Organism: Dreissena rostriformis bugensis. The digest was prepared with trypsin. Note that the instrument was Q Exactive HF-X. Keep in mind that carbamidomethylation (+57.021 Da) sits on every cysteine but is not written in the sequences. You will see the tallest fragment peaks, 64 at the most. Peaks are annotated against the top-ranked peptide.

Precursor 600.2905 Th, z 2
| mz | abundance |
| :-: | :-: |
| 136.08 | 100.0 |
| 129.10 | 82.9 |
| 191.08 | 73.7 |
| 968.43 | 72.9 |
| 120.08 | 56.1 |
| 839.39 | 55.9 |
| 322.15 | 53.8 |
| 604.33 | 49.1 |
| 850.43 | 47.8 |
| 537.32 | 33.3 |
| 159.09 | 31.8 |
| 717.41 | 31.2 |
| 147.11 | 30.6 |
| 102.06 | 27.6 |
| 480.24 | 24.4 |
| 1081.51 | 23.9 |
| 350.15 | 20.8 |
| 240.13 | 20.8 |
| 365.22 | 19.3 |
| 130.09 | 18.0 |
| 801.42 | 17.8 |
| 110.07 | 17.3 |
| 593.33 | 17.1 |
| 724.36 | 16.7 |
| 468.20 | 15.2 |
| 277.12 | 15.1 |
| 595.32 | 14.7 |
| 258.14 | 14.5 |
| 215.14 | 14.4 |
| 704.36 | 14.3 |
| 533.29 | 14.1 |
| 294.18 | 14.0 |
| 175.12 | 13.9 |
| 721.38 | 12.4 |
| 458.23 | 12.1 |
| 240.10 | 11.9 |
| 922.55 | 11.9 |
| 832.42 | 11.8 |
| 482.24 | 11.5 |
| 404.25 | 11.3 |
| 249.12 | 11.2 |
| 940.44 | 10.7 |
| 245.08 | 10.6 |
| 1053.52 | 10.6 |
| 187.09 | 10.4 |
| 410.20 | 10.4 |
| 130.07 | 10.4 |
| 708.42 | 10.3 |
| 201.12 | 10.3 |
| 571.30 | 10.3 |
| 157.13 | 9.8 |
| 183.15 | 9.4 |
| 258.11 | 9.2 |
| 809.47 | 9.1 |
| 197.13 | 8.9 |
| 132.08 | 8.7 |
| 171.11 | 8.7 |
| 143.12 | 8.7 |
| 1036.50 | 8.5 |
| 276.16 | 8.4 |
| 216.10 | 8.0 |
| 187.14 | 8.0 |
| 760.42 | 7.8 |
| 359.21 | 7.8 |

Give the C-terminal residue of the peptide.
That is lysine (K).

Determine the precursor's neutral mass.
By the relation M = (m/z − 1.00728) × 2, M is 1198.566 Da.

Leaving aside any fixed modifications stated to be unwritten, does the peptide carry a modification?
No.

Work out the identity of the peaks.
147.11 -> y1; 294.18 -> y2; 365.22 -> y3; 480.24 -> y4; 593.33 -> y5; 721.38 -> y6; 850.43 -> y7; 1036.50 -> y8; 350.15 -> b2; 129.10 -> y1-H2O; 130.09 -> y1-NH3; 704.36 -> y6-NH3; 832.42 -> y7-H2O; 322.15 -> a2; 102.06 -> immonium E; 120.08 -> immonium F; 136.08 -> immonium Y; 159.09 -> immonium W

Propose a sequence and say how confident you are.
YWEQIDAFK
How sure: secure, 99%

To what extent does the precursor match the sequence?
+0.5 ppm, based on a calculated m/z of 600.2902.